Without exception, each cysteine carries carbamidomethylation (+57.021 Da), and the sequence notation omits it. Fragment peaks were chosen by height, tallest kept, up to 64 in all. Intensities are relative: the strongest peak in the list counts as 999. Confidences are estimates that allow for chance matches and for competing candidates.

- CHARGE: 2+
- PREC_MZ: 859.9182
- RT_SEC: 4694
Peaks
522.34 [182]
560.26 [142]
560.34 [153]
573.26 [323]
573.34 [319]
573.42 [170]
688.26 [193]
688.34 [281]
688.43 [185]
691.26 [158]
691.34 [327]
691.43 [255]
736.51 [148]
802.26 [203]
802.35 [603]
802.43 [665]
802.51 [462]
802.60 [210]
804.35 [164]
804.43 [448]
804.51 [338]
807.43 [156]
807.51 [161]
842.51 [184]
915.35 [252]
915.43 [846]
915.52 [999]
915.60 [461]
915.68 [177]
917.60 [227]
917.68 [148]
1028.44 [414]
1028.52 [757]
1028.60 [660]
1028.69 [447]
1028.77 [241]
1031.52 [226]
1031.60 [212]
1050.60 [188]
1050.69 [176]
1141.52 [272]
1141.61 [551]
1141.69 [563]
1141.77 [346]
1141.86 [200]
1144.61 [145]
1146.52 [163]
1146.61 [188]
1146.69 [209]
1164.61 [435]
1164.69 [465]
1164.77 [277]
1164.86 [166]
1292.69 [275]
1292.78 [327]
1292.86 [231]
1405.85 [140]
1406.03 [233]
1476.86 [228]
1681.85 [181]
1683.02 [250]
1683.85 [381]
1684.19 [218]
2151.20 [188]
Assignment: YDADIIILNDPDADR (probable, 90%)
Modified residues: none
Theoretical neutral mass: 1717.8159 Da
Mass error: +3.5 ppm
Matched intensity: 27%
Cleavages seen: 6 of 14
Neutral mass: 1717.822 Da
Peak assignments: [(915.52, "y8"), (1028.52, "y9"), (802.43, "y7"), (1141.69, "y10"), (804.43, "b7"), (691.34, "b6"), (573.26, "y5"), (688.34, "y6"), (917.60, "b8"), (1031.52, "b9"), (1146.69, "b10"), (560.34, "b5-18")]

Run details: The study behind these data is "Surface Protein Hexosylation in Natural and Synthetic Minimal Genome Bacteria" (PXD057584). Organisms in this study: Mycoplasmoides genitalium G37 and Mycoplasma mycoides subsp. capri str. GM12. Sample details: strain: JCVI-Syn3A; material: membrane-enriched cell fraction; genotype: synthetic minimal genome; medium: SP4 medium with 3 mg/mL maltose; time: stationary phase; extract: trypsin/Lys-C digest, C18 cleanup. Enzymatic digestion was performed using trypsin. Analysis was carried out on LTQ Orbitrap Velos Pro. Fragment tolerance: 0.5 m/z.